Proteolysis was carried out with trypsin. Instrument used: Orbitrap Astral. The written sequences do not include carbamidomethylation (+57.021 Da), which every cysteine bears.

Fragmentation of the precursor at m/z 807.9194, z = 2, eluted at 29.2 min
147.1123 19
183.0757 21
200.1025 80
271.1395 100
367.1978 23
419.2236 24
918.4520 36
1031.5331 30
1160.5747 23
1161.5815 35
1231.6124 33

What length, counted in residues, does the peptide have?
Residue count: 15.

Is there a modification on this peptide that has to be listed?
No, none.

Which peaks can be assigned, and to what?
b3+ (271.1395), b2+ (200.1025), y8+ (918.4520), y11+ (1231.6124), y9+ (1031.5331), y4+ (419.2236), b4-NH3+ (367.1978), y10+ (1160.5747), b2-NH3+ (183.0757), y1+ (147.1123)

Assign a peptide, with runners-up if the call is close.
{"AQALAEIEQELNSAK": "99%"}

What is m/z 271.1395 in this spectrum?
Ion: b3+. m/z: 271.1395. Corresponds to the first 3 residues (AQA), charge 1+.

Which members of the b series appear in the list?
b2 and b3.

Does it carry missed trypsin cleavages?
Missed sites: 0.

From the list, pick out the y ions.
y1, y4, y8, y9, y10 and y11.